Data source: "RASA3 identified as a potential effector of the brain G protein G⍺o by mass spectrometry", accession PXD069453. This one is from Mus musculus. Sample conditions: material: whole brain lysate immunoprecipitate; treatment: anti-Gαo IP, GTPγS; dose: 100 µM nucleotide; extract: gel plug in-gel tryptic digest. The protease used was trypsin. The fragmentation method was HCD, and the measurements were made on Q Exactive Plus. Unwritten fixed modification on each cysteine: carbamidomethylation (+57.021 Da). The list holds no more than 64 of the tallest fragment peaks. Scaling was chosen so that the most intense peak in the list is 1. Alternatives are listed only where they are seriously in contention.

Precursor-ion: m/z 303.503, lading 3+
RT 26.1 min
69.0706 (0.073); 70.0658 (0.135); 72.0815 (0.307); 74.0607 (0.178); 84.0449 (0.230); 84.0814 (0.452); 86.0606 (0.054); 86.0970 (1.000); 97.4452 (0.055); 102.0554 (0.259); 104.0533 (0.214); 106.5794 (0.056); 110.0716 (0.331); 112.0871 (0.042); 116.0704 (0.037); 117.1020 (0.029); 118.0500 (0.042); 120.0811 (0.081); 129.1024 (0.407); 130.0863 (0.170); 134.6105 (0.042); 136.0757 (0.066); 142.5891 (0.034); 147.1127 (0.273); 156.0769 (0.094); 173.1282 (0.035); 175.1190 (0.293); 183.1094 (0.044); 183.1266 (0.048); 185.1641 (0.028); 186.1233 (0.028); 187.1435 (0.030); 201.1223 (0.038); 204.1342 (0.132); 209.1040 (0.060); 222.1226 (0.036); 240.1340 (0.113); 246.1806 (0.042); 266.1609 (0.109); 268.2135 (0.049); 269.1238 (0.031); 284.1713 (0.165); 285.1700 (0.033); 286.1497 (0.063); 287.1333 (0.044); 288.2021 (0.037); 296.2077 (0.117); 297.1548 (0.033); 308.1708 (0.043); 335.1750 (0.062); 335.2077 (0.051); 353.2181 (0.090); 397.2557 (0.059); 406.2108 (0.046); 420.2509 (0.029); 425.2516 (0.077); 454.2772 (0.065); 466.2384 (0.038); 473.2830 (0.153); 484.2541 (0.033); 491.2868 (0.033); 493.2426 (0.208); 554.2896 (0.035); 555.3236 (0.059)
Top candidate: [Delta:H(2)C(2)]-RLEEAHK
Probability: 0.80
Other candidates: something else - 0.20
Precursor neutral mass: 907.487 Da
Fragment matches: 86.0970 = imm. L/I; 84.0814 = imm. K-NH3; 129.1024 = y1-H2O; 110.0716 = imm. H; 147.1127 = y1; 102.0554 = imm. E; 84.0449 = imm. E-H2O; 74.0607 = y1 2+; 130.0863 = y1-NH3; 284.1713 = y2; 296.2077 = b2; 266.1609 = y2-H2O; 425.2516 = b3; 397.2557 = a3; 268.2135 = a2; 183.1266 = b1; 112.0871 = imm. R-NH3; 466.2384 = y4-H2O; 554.2896 = b4; 142.5891 = y2 2+; 484.2541 = y4